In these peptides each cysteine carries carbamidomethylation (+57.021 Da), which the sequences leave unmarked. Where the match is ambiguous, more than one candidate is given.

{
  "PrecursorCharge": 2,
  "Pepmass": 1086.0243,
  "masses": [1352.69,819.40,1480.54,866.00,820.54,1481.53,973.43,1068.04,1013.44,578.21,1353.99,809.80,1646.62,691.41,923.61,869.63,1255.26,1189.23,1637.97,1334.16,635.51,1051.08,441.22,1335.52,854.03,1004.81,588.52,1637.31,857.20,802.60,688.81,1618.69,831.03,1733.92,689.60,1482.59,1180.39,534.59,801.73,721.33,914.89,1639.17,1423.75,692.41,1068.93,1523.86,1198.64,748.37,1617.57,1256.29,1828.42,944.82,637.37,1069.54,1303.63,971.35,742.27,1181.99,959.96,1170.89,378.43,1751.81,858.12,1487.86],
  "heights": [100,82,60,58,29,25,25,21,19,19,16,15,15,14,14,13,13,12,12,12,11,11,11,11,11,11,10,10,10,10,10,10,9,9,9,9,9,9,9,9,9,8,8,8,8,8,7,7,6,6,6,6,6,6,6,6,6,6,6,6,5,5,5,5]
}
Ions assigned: y11 1198.64, y12 +G 1255.26, y13 +P 1352.69, y14 +A 1423.75, y15 +G 1480.54, y16 +H 1617.57, y17²⁺ +L 866.00, y18²⁺ +D 923.61, b4 441.22, b6 +LH 691.41, b7 +G 748.37, b8 +A 819.40, b10 +PG 973.43, b13 +SQN[Deamidated] 1303.63, b15 +GY 1523.86, y11-H2O 1180.39, y13-NH3 1335.52, b6 M+1 692.41, b8 M+1 820.54, y12 M+1 1256.29, y15 M+1 1481.53
Peptide: VIIDLHGAPGSQN[Deamidated]GYDNSGQK
Reliability: low
Other candidates: VIIDLHGAPGSQNGYDNSGQ[Deamidated]K (very low); VIIDLHGAPGSQ[Deamidated]NGYDNSGQK (very low); VIIDLHGAPGSQNGYDN[Deamidated]SGQK (very low)
Too few site-determining ions to place the modification firmly.
Source protein: Glycoside hydrolase family 5 protein (M408DRAFT_327240, A0A0C2XSA6); Residues: 161-181; Measured neutral mass: 2170.034 Da

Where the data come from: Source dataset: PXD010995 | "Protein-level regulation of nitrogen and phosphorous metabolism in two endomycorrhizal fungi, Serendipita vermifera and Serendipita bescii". The sample was sourced from Serendipita vermifera MAFF 305830. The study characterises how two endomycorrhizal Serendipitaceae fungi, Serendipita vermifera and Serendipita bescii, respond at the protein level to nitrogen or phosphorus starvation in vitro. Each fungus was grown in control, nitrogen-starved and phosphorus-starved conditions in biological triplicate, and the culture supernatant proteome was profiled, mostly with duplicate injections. Sample details: method: 2D LC-MS/MS, LTQ Orbitrap. Digestion of the proteins employed trypsin. Fragment m/z values are accurate only to about 0.5.